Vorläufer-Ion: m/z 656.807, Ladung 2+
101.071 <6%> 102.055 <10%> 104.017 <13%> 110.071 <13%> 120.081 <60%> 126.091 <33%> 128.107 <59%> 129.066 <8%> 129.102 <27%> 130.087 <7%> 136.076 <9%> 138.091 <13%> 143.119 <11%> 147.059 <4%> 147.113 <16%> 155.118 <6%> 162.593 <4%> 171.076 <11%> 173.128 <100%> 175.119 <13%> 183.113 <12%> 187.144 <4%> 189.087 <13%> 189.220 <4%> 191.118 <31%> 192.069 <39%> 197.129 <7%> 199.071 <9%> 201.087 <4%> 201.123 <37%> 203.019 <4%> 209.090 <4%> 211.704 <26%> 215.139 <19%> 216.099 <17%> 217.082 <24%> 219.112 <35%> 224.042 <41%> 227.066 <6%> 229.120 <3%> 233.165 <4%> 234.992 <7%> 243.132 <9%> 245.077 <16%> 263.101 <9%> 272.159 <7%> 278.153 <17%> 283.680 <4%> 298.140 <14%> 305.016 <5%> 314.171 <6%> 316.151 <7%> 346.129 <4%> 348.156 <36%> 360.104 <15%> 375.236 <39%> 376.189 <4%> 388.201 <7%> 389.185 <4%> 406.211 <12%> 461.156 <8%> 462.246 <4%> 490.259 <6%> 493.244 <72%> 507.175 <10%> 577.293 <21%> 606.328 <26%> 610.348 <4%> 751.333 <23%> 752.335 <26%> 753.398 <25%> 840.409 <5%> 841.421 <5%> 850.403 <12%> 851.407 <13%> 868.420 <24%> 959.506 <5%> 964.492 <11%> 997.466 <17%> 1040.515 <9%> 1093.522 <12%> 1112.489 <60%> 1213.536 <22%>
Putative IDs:
1. VTDEDFISQMK | secure, 99%
PTMs: none; Formula: C56H89N13O21S; Share of listed intensity explained: 43%; Organism: Bacillus subtilis; Neutral mass: 1311.599 Da
Fragment annotation: 173.128 (a(2)); 493.244 (y(4)); 1112.489 (y(9)); 120.081 (immonium F); 201.123 (b(2)); 129.102 (y(1)-H2O); 606.328 (y(5)); 753.398 (y(6)); 868.420 (y(7)); 1213.536 (y(10)); 278.153 (y(2)); 997.466 (y(8)); 147.113 (y(1)); 360.104 (internal DED); 298.140 (b(3)-H2O); 406.211 (y(3)); 183.113 (b(2)-H2O); 507.175 (internal DEDF); 102.055 (immonium E); 316.151 (b(3)); 388.201 (y(3)-H2O); 130.087 (y(1)-NH3); 101.071 (immonium Q); 376.189 (internal DFI); 389.185 (y(3)-NH3)

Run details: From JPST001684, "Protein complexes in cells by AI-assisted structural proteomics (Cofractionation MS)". The sample material stems from Bacillus subtilis subsp. subtilis str. 168. Sample conditions: strain: 168. Proteins were cut into peptides with trypsin. MS instrument: Q Exactive.